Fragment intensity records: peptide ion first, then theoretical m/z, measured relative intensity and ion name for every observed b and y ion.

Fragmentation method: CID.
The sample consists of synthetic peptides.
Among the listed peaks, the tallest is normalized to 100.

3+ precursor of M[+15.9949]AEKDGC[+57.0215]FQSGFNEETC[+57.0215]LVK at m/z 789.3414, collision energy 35
246.1812 | 5% <y2>
348.1224 | 14% <b3>
359.2653 | 5% <y3>
404.6518 | 5% <b7(2+)>
439.7180 | 10% <y7(2+)>
476.2173 | 10% <b4>
478.1860 | 10% <b8(2+)>
496.7395 | 10% <y8(2+)>
519.2960 | 29% <y4>
542.2153 | 52% <b9(2+)>
570.2737 | 14% <y9(2+)>
585.7313 | 52% <b10(2+)>
591.2443 | 24% <b5>
598.7844 | 10% <y10(2+)>
614.2421 | 33% <b11(2+)>
620.3436 | 43% <y5>
642.3005 | 52% <y11(2+)>
648.2657 | 14% <b6>
687.7763 | 81% <b12(2+)>
706.3297 | 24% <y12(2+)>
744.7977 | 62% <b13(2+)>
749.3862 | 76% <y6>
808.2964 | 14% <b7>
809.3190 | 38% <b14(2+)>
859.8793 | 24% <y14(2+)>
873.8403 | 43% <b15(2+)>
878.4288 | 62% <y7>
888.3900 | 10% <y15(2+)>
924.3642 | 19% <b16(2+)>
945.9035 | 10% <y16(2+)>
955.3648 | 33% <b8>
992.4717 | 95% <y8>
1004.3795 | 24% <b17(2+)>
1009.9509 | 14% <y17(2+)>
1060.9215 | 29% <b18(2+)>
1074.4723 | 24% <y18(2+)>
1083.4233 | 33% <b9>
1109.9908 | 10% <y19(2+)>
1110.4557 | 100% <b19(2+)>
1139.5402 | 38% <y9>
1170.4554 | 14% <b10>
1196.5616 | 52% <y10>
1227.4769 | 10% <b11>
1283.5936 | 48% <y11>
1374.5453 | 5% <b12>

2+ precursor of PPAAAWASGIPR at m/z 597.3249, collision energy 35
175.1190 | 2% <y1>
195.1128 | 5% <b2>
266.1499 | 10% <b3>
272.1717 | 23% <y2>
337.1870 | 20% <b4>
385.2558 | 4% <y3>
408.2242 | 20% <b5>
442.2773 | 15% <y4>
529.3093 | 35% <y5>
548.7985 | 100% <y11(2+)>
600.3464 | 21% <y6>
665.3406 | 8% <b7>
752.3726 | 4% <b8>
786.4257 | 65% <y7>
809.3940 | 4% <b9>
857.4628 | 41% <y8>
922.4781 | 19% <b10>
928.4999 | 31% <y9>
999.5370 | 30% <y10>
1096.5898 | 30% <y11>

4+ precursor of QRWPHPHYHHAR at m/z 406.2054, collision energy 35
175.1190 | 8% <y1>
192.1111 | 37% <y3(2+)>
228.4506 | 2% <y5(3+)>
236.1268 | 3% <b3(2+)>
246.1561 | 23% <y2>
260.6406 | 9% <y4(2+)>
268.1418 | 3% <b6(3+)>
274.1369 | 6% <y6(3+)>
284.6532 | 8% <b4(2+)>
285.1670 | 5% <b2>
306.4878 | 40% <y7(3+)>
313.8281 | 2% <b7(3+)>
342.1722 | 10% <y5(2+)>
352.1741 | 3% <y8(3+)>
353.1826 | 23% <b5(2+)>
368.1825 | 4% <b8(3+)>
383.2150 | 36% <y3>
384.5251 | 16% <y9(3+)>
401.7090 | 7% <b6(2+)>
410.7017 | 7% <y6(2+)>
446.5515 | 7% <y10(3+)>
459.2281 | 100% <y7(2+)>
470.2385 | 12% <b7(2+)>
471.2463 | 31% <b3>
483.2342 | 7% <b11(3+)>
498.5852 | 7% <y11(3+)>
520.2739 | 10% <y4>
527.7576 | 2% <y8(2+)>
551.7701 | 12% <b8(2+)>
568.2991 | 2% <b4>
576.2839 | 1% <y9(2+)>
620.2996 | 10% <b9(2+)>
683.3372 | 8% <y5>
688.8290 | 6% <b10(2+)>
705.3580 | 8% <b5>

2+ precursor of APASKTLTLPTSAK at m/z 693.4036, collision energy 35
240.1343 | 4% <b3>
305.1819 | 3% <y3>
327.1663 | 11% <b4>
406.2296 | 3% <y4>
455.2613 | 24% <b5>
503.2824 | 61% <y5>
530.3240 | 4% <y10(2+)>
556.3090 | 8% <b6>
573.8401 | 27% <y11(2+)>
584.8323 | 1% <b12(2+)>
609.3586 | 18% <y12(2+)>
616.3665 | 23% <y6>
620.3508 | 3% <b13(2+)>
657.8850 | 45% <y13(2+)>
669.3930 | 18% <b7>
717.4141 | 37% <y7>
770.4407 | 11% <b8>
830.4982 | 39% <y8>
883.5247 | 41% <b9>
931.5459 | 100% <y9>
1059.6409 | 15% <y10>
1081.6252 | 3% <b11>
1146.6729 | 28% <y11>
1168.6572 | 3% <b12>
1217.7100 | 11% <y12>
1239.6943 | 6% <b13>

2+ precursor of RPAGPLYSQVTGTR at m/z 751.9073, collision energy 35
254.1611 | 8% <b2>
325.1983 | 3% <b3>
333.1881 | 6% <y3>
382.2197 | 8% <b4>
421.7296 | 6% <b8(2+)>
434.2358 | 11% <y4>
479.2725 | 3% <b5>
485.7589 | 14% <b9(2+)>
533.3042 | 11% <y5>
535.2931 | 11% <b10(2+)>
561.3011 | 8% <y10(2+)>
585.8170 | 8% <b11(2+)>
589.8118 | 6% <y11(2+)>
592.3566 | 22% <b6>
614.3276 | 6% <b12(2+)>
661.3628 | 8% <y6>
664.8515 | 14% <b13(2+)>
673.8568 | 25% <y13(2+)>
755.4199 | 11% <b7>
842.4519 | 14% <b8>
911.4581 | 25% <y8>
970.5105 | 28% <b9>
1024.5422 | 11% <y9>
1069.5789 | 47% <b10>
1121.5950 | 17% <y10>
1170.6266 | 22% <b11>
1178.6165 | 28% <y11>
1227.6481 | 14% <b12>
1249.6536 | 25% <y12>
1328.6957 | 28% <b13>
1346.7063 | 100% <y13>

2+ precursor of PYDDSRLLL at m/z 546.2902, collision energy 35
261.1234 | 20% <b2>
367.6588 | 10% <b6(2+)>
376.1503 | 10% <b3>
424.2009 | 30% <b7(2+)>
480.7429 | 100% <b8(2+)>
491.1772 | 20% <b4>
601.4032 | 20% <y5>
716.4301 | 10% <y6>
831.4570 | 70% <y7>
847.3945 | 10% <b7>
994.5204 | 10% <y8>

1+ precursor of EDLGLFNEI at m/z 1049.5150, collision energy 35
358.1609 | 1% <b3>
375.1874 | 2% <y3>
522.2559 | 18% <y4>
528.2664 | 12% <b5>
635.3399 | 5% <y5>
675.3348 | 41% <b6>
692.3614 | 9% <y6>
789.3777 | 16% <b7>
805.4454 | 23% <y7>
918.4203 | 100% <b8>
920.4724 | 3% <y8>

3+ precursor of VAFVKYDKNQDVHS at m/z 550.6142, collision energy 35
171.1128 | 4% <b2>
243.1088 | 4% <y2>
273.1759 | 5% <b5(2+)>
318.1812 | 7% <b3>
342.1772 | 17% <y3>
350.1565 | 2% <y6(2+)>
412.2211 | 5% <b7(2+)>
414.2039 | 4% <y7(2+)>
417.2496 | 5% <b4>
457.2041 | 4% <y4>
471.7174 | 2% <y8(2+)>
476.2686 | 2% <b8(2+)>
533.2900 | 7% <b9(2+)>
585.2627 | 3% <y5>
597.3193 | 2% <b10(2+)>
617.2966 | 14% <y10(2+)>
654.8328 | 35% <b11(2+)>
666.8307 | 13% <y11(2+)>
699.3057 | 6% <y6>
704.3670 | 7% <b12(2+)>
708.4079 | 2% <b6>
740.3650 | 100% <y12(2+)>
772.8964 | 9% <b13(2+)>
775.8835 | 30% <y13(2+)>
823.4349 | 4% <b7>
827.4006 | 1% <y7>
951.5298 | 4% <b8>
1105.4908 | 2% <y9>

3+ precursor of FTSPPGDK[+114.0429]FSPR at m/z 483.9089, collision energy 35
249.1234 | 12% <b2>
272.1717 | 2% <y2>
359.2037 | 5% <y3>
374.7086 | 7% <y5(2+)>
460.7329 | 1% <y7(2+)>
506.2722 | 5% <y4>
509.2592 | 5% <y8(2+)>
557.7856 | 22% <y9(2+)>
601.3016 | 100% <y10(2+)>
651.8255 | 7% <y11(2+)>